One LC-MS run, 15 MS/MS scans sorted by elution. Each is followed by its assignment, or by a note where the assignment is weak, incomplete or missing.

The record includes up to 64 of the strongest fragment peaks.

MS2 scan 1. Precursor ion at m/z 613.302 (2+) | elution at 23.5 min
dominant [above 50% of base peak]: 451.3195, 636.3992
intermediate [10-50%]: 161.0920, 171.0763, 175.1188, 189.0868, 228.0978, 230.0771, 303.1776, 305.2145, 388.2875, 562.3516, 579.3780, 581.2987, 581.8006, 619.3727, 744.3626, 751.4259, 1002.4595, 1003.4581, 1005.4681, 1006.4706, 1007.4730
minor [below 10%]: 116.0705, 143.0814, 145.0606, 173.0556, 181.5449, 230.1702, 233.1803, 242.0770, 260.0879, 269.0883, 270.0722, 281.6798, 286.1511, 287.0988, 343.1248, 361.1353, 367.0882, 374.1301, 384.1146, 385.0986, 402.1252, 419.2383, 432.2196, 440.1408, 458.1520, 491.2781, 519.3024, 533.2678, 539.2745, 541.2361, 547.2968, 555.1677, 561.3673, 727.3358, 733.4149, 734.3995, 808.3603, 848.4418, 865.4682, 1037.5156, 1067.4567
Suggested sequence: TSGDNDGQK[+304.2071] 99%
Fragment matches:
ion	m/z
y1	451.3195
y2	579.3780
y3	636.3992
y4	751.4259
y5	865.4682
y7	1037.5156
b2	189.0868
b4	361.1353
y2-H2O	561.3673
y2-NH3	562.3516
y3-NH3	619.3727
y4-H2O	733.4149
y4-NH3	734.3995
y5-NH3	848.4418
b2-H2O	171.0763
b3-H2O	228.0978
b4-H2O	343.1248
b5-NH3	458.1520
a2	161.0920
internal SG	145.0606
internal GD	173.0556
internal DN	230.0771
internal SGD-H2O	242.0770
internal SGD	260.0879
internal GDN	287.0988
internal SGDN	374.1301
internal GDND	402.1252
cleaved tag	305.2145

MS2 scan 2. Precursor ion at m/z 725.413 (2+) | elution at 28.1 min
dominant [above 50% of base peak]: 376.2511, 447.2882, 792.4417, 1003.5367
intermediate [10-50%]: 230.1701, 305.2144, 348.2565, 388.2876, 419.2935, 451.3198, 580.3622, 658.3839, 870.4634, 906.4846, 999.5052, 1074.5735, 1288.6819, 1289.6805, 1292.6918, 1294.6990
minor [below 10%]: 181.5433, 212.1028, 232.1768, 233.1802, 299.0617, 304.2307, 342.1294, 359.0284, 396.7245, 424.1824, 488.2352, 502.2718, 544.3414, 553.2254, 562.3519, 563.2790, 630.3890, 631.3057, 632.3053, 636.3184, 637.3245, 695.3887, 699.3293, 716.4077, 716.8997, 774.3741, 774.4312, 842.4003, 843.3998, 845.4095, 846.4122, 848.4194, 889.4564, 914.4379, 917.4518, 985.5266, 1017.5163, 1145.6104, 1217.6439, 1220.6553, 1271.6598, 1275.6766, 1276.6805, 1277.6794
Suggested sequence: [+304.2071]-AAPNPDEK[+304.2071] 99%
Fragment matches:
ion	m/z
y1	451.3198
y2	580.3622
y3	695.3887
y4	792.4417
y4^2	396.7245
y5	906.4846
y6	1003.5367
y6^2	502.2718
y7	1074.5735
b1	376.2511
b2	447.2882
b3	544.3414
b4	658.3839
b6	870.4634
b7	999.5052
y2-H2O	562.3519
y4-H2O	774.4312
y5-NH3	889.4564
y6-H2O	985.5266
a1	348.2565
a2	419.2935
a4	630.3890
parent-H2O^2	716.4077
parent-NH3^2	716.8997
internal PN	212.1028
internal PDE	342.1294
internal PNPD	424.1824
internal PNPDE	553.2254
cleaved tag	305.2144

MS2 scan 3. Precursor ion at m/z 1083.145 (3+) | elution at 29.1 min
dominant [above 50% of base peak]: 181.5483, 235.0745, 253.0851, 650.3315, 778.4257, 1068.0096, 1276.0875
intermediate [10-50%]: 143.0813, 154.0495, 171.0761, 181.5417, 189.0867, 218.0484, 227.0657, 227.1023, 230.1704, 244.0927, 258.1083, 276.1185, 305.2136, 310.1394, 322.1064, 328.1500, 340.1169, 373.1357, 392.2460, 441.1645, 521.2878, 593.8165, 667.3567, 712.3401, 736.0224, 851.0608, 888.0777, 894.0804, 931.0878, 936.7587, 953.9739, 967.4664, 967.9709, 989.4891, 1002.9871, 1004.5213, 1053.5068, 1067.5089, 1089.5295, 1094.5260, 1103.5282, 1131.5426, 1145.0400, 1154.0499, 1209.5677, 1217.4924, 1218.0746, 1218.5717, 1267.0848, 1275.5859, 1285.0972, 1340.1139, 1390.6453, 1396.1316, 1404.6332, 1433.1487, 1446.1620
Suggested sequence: SEEK[+304.2071]PETVEEEDRAAEATEDQETSM[+15.9949]S 90%
Fragment matches:
ion	m/z
y2	253.0851
y3	340.1169
y4	441.1645
b4	778.4257
b6	1004.5213
b14^2	967.4664
b15^2	1002.9871
b16^2	1067.5089
b19^2	1218.0746
b20^2	1275.5859
y2-H2O	235.0745
y3-CH4SO	276.1185
y3-H2O	322.1064
b8-H2O^2	593.8165
b18-NH3^2	1145.0400
b19-NH3^2	1209.5677
a2	189.0867
internal PET-H2O	310.1394
internal PET	328.1500
internal EDQ	373.1357
cleaved tag	305.2136
b14^2 M+1	967.9709
b19^2 M+1	1218.5717
b20^2 M+1	1276.0875

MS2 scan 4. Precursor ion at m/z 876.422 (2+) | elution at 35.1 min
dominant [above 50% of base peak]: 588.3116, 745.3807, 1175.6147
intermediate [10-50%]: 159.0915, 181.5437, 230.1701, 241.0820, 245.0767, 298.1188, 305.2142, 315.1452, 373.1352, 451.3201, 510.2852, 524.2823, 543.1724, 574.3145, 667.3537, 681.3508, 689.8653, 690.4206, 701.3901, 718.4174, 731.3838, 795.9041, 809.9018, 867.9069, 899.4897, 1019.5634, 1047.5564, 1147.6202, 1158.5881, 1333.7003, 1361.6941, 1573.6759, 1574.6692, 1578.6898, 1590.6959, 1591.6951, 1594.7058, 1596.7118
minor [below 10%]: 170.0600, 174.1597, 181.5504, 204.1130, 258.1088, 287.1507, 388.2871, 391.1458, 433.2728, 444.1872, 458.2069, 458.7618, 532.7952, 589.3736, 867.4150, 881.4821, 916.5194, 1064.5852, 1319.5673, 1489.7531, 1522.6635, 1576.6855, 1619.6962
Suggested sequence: [+304.2071]-QREPTMQWQED 99%
Fragment matches:
ion	m/z
y3	391.1458
y10	1319.5673
b1	433.2728
b2	589.3736
b3	718.4174
b5	916.5194
b5^2	458.7618
b6	1047.5564
b6^2	524.2823
b7	1175.6147
b7^2	588.3116
b8	1361.6941
b8^2	681.3508
b9	1489.7531
b9^2	745.3807
b10^2	809.9018
y2-H2O	245.0767
y3-H2O	373.1352
b3-NH3	701.3901
b5-NH3	899.4897
b7-NH3	1158.5881
a3	690.4206
a6	1019.5634
a7	1147.6202
a8	1333.7003
parent-H2O^2	867.4150
parent-NH3^2	867.9069
internal QE	258.1088
internal QW-CO	287.1507
internal QW	315.1452
internal WQE	444.1872
internal PTMQ	458.2069
imm. W	159.0915
cleaved tag	305.2142

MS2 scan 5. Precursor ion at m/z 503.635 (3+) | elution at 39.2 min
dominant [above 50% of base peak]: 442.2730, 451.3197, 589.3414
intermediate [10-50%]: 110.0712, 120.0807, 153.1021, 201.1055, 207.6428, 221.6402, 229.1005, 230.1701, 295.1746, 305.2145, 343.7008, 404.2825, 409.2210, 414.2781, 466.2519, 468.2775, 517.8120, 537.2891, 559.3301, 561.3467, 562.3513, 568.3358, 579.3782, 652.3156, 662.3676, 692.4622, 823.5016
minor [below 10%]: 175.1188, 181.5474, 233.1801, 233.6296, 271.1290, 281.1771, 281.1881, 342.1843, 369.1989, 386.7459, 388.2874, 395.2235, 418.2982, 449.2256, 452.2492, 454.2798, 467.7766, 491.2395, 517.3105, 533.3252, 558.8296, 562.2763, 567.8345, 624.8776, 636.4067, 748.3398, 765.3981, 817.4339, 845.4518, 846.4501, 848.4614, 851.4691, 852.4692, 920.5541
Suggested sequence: [+304.2071]-HFPMLQK[+304.2071] 99%
Fragment matches:
ion	m/z
y1	451.3197
y2	579.3782
y3	692.4622
y4	823.5016
y5	920.5541
b1	442.2730
b1^2	221.6402
b2	589.3414
b2^2	295.1746
b3^2	343.7008
b4	817.4339
b4^2	409.2210
y2-NH3	562.3513
a1	414.2781
a2	561.3467
internal PM-CO	201.1055
internal PM	229.1005
internal PML	342.1843
imm. H	110.0712
imm. F	120.0807
cleaved tag	305.2145

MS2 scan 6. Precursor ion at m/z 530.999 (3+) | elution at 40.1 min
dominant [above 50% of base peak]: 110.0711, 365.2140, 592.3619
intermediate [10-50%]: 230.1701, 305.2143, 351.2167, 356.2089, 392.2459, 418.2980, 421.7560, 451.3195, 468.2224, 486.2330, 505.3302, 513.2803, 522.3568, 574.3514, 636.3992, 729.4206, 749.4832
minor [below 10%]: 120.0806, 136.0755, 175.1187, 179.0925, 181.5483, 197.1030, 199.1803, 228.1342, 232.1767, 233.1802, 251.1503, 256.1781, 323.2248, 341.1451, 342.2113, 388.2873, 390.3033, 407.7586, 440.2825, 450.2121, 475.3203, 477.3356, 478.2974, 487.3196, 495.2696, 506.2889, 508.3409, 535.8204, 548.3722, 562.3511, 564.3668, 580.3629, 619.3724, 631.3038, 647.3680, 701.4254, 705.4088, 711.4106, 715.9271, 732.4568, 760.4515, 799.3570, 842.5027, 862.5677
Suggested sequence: [+304.2071]-SLSHLLNAK[+304.2071] 99%
Fragment matches:
ion	m/z
y1	451.3195
y2	522.3568
y3	636.3992
y4	749.4832
y5	862.5677
b1	392.2459
b2	505.3302
b3	592.3619
b4	729.4206
b4^2	365.2140
b5	842.5027
b5^2	421.7560
b6^2	478.2974
y3-NH3	619.3724
y4-NH3	732.4568
b2-H2O	487.3196
b3-H2O	574.3514
b4-H2O	711.4106
b4-H2O^2	356.2089
a2	477.3356
a3	564.3668
a4	701.4254
internal LN	228.1342
internal HL	251.1503
imm. H	110.0711
cleaved tag	305.2143

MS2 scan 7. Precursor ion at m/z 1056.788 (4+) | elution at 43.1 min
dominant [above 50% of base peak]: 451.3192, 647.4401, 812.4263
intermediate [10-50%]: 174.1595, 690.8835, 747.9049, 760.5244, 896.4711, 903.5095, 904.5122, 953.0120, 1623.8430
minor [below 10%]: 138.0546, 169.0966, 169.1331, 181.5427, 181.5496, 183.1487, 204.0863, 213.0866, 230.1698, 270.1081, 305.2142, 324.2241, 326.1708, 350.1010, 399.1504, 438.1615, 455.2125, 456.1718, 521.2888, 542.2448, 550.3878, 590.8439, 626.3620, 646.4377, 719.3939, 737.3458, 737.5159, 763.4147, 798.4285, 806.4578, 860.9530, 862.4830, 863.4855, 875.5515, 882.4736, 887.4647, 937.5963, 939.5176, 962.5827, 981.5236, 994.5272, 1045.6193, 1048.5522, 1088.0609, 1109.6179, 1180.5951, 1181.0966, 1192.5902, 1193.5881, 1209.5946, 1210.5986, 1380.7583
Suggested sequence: [+304.2071]-TAWEVRAVYQDLQPVGSGAYGAVC[+57.0215]SAVDSRTGN[+0.9840]K[+304.2071] isolated at M+2 55%
Fragment matches:
ion	m/z
y1	451.3192
b9	1380.7583
b9^2	690.8835
b11	1623.8430
b11^2	812.4263
b14^2	981.5236
y5-NH3	863.4855
cleaved tag	305.2142

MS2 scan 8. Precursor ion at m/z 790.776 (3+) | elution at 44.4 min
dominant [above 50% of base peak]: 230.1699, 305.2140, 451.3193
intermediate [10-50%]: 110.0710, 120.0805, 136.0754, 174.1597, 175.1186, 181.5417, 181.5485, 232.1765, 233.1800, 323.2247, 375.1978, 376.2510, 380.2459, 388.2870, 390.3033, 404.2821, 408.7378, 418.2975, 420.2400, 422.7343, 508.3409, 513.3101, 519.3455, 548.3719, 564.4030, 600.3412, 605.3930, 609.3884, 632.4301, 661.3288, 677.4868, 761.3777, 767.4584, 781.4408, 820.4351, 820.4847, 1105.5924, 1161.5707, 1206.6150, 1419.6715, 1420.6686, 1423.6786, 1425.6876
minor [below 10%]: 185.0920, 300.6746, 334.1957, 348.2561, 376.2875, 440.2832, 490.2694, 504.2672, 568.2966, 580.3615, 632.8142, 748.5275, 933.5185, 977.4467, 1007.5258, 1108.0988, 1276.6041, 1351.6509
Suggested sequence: [+304.2071]-AHSPFYQEGVSNALLK[+304.2071] isolated at M+1 99%
Fragment matches:
ion	m/z
y1	451.3193
y2	564.4030
y3	677.4868
y4	748.5275
b1	376.2510
b2	513.3101
b3	600.3412
b3^2	300.6746
b5^2	422.7343
b6	1007.5258
b6^2	504.2672
b7^2	568.2966
b8^2	632.8142
b9^2	661.3288
a1	348.2561
imm. H	110.0710
imm. F	120.0805
imm. Y	136.0754
cleaved tag	305.2140

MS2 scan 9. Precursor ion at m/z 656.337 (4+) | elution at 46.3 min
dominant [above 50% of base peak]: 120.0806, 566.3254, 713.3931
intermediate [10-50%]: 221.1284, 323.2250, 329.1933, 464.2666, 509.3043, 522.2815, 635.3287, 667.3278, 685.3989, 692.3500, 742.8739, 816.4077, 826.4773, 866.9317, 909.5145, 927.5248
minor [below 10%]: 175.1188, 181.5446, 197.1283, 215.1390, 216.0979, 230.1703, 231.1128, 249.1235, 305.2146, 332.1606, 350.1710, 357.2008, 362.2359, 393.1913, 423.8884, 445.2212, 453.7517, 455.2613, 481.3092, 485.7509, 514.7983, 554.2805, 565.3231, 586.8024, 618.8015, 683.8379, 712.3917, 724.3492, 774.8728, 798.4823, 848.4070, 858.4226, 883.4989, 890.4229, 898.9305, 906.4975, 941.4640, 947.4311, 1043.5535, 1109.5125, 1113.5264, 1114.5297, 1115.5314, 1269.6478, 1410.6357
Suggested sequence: unassigned

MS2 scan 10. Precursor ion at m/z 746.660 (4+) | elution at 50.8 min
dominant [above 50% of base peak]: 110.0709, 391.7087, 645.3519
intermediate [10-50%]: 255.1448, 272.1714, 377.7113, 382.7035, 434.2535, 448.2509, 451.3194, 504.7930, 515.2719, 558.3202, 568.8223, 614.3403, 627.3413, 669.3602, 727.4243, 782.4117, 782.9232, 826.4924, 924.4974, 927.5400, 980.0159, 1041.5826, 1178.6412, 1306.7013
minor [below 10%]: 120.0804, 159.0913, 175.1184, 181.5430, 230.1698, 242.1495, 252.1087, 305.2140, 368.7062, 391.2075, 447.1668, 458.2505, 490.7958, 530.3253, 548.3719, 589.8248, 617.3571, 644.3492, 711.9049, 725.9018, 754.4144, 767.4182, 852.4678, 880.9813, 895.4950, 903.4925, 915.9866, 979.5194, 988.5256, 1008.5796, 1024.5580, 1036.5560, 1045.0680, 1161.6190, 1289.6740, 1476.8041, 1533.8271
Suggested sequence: [+304.2071]-D[-18.0106]GVSHLIQSGGLGGLQHNTVLVGWPR 85%
Fragment matches:
ion	m/z
y1	175.1184
y2	272.1714
y3	458.2505
y4	515.2719
y5	614.3403
y6	727.4243
y7	826.4924
y8	927.5400
y9	1041.5826
y10	1178.6412
y10^2	589.8248
y11	1306.7013
y13	1476.8041
y14	1533.8271
y14^2	767.4182
y16^2	852.4678
y17^2	880.9813
y18^2	924.4974
y19^2	988.5256
y20^2	1045.0680
b3	558.3202
b4	645.3519
b5	782.4117
b5^2	391.7087
b6	895.4950
b6^2	448.2509
b7	1008.5796
b7^2	504.7930
b8^2	568.8223
b11^2	669.3602
b12^2	725.9018
b13^2	754.4144
b14^2	782.9232
b16^2	903.4925
y2-NH3	255.1448
y9-NH3	1024.5580
y10-NH3	1161.6190
y11-NH3	1289.6740
y18-NH3^2	915.9866
y19-H2O^2	979.5194
y19-NH3^2	980.0159
y20-NH3^2	1036.5560
b4-H2O	627.3413
b5-H2O^2	382.7035
a3	530.3253
a4	617.3571
internal IQ	242.1495
internal HN	252.1087
imm. H	110.0709
imm. W	159.0913
cleaved tag	305.2140

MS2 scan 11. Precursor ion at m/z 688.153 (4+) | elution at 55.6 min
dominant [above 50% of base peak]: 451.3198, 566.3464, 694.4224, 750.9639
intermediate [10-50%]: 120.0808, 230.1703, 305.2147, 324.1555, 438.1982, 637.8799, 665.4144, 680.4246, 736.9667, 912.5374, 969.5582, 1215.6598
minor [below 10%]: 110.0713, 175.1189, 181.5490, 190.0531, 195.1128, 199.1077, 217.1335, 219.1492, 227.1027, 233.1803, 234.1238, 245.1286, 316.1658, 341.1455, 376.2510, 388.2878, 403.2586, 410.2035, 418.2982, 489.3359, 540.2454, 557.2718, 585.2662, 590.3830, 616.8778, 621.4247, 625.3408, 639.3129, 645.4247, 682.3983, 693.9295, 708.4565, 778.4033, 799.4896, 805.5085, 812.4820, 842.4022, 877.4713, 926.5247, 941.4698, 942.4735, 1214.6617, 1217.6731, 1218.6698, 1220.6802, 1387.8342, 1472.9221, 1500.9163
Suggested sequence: [+304.2071]-TFINRPALGILPPENFVDK[+304.2071] 99%
Fragment matches:
ion	m/z
y1	451.3198
y2	566.3464
y3	665.4144
y4	812.4820
y5	926.5247
y8^2	625.3408
b9^2	637.8799
b10	1387.8342
b10^2	694.4224
b11	1500.9163
b11^2	750.9639
b12^2	799.4896
b14^2	912.5374
b15^2	969.5582
a11	1472.9221
internal PP	195.1128
internal PE-CO	199.1077
internal PE	227.1027
internal PPE	324.1555
internal PEN	341.1455
internal PPEN	438.1982
internal PPENF	585.2662
imm. F	120.0808
cleaved tag	305.2147

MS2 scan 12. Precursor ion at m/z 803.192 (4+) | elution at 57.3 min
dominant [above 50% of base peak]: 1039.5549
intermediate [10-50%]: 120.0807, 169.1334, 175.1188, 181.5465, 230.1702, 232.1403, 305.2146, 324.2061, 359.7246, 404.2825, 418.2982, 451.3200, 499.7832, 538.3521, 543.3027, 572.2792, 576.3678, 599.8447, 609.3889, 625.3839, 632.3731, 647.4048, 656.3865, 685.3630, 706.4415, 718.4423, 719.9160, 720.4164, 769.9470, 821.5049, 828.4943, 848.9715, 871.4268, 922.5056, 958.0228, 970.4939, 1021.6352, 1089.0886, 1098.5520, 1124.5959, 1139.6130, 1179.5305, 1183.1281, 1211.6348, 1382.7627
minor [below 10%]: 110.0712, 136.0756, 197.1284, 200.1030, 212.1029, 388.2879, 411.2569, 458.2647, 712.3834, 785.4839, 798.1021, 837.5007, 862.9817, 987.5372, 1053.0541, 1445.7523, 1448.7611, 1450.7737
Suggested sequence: [+304.2071]-SAIELTK[+304.2071]MLC[+57.0215]EILQVGELPNEGR isolated at M+1 90%
Fragment matches:
ion	m/z
y1	175.1188
y2	232.1403
y5	572.2792
y6	685.3630
y8	871.4268
y9	970.4939
y10	1098.5520
y11	1211.6348
b3	576.3678
cleaved tag	305.2146

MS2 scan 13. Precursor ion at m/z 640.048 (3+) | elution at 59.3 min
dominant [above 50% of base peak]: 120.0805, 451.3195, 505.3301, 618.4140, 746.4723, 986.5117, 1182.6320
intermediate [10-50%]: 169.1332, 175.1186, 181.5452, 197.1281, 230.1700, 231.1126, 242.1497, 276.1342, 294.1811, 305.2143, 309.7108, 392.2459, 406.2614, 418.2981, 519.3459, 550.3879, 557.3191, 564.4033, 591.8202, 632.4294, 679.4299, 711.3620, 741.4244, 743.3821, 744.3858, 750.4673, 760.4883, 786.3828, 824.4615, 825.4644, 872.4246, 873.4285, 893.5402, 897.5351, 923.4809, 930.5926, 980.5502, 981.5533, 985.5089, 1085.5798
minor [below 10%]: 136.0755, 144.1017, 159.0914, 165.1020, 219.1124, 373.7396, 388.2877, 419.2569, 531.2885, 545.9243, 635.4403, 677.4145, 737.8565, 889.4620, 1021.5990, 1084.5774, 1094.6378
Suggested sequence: [+304.2071]-SILQFQFAEVK[+304.2071] 99%
Fragment matches:
ion	m/z
y1	451.3195
y2	550.3879
y3	679.4299
y4	750.4673
y5	897.5351
b1	392.2459
b2	505.3301
b3	618.4140
b4	746.4723
b5	893.5402
b6	1021.5990
imm. F	120.0805
cleaved tag	305.2143

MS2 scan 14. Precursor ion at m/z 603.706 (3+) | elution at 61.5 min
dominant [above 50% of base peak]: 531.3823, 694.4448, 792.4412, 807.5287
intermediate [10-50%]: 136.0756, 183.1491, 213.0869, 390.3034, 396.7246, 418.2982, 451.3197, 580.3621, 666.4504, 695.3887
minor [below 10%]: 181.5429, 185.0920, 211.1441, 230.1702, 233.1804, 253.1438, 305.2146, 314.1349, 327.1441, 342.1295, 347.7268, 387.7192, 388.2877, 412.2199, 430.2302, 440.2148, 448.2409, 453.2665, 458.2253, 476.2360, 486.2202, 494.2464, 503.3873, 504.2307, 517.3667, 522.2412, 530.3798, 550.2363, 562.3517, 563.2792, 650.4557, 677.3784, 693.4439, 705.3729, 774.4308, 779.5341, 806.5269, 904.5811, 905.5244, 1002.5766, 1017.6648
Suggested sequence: [+304.2071]-LIYIPLPDEK[+304.2071] 99%
Fragment matches:
ion	m/z
y1	451.3197
y2	580.3621
y3	695.3887
y4	792.4412
y4^2	396.7246
y5	905.5244
y5^2	453.2665
y6	1002.5766
b1	418.2982
b2	531.3823
b3	694.4448
b4	807.5287
b5	904.5811
b6	1017.6648
y2-H2O	562.3517
y3-H2O	677.3784
y4-H2O	774.4308
y4-H2O^2	387.7192
a1	390.3034
a2	503.3873
a3	666.4504
a4	779.5341
internal IP-CO	183.1491
internal PD-CO	185.0920
internal IP	211.1441
internal PD	213.0869
internal PDE	342.1295
imm. Y	136.0756
cleaved tag	305.2146

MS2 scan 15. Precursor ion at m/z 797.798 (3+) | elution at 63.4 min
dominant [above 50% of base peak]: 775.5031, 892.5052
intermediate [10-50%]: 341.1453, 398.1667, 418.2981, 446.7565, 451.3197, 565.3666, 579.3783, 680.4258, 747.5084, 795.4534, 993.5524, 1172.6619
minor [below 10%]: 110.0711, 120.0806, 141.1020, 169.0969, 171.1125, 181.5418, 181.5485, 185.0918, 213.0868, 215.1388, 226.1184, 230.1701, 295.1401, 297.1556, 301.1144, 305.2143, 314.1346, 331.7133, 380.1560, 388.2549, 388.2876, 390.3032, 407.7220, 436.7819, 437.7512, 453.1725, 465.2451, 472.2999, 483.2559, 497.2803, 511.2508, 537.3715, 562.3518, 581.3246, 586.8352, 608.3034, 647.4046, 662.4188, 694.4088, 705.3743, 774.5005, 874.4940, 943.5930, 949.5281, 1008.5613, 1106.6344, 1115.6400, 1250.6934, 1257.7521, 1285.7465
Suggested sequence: [+304.2071]-IFPLPAGDGLLTPDTQK[+304.2071] 99%
Fragment matches:
ion	m/z
y1	451.3197
y2	579.3783
y3	680.4258
y4	795.4534
y5	892.5052
y5^2	446.7565
y6	993.5524
y6^2	497.2803
y7	1106.6344
b1	418.2981
b2	565.3666
b3	662.4188
b4	775.5031
b6	943.5930
b8	1115.6400
b9	1172.6619
b10	1285.7465
y2-NH3	562.3518
y3-H2O^2	331.7133
y5-H2O	874.4940
y5-H2O^2	437.7512
a1	390.3032
a2	537.3715
a4	747.5084
a10	1257.7521
internal PA-CO	141.1020
internal PA	169.0969
internal GL	171.1125
internal PD-CO	185.0918
internal PD	213.0868
internal LT	215.1388
internal PAG	226.1184
internal AGDG	301.1144
internal TPD	314.1346
internal PAGD	341.1453
internal PAGDG	398.1667
internal PAGDGL	511.2508
imm. F	120.0806
cleaved tag	305.2143

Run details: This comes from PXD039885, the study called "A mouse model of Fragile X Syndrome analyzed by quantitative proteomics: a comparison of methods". Sample origin: Mus musculus. Experimental condition: material: cerebellum; tmt mix: wild type and Fmr1 knockout. Digest: trypsin. Fragmentation by HCD; spectra measured on Orbitrap Eclipse.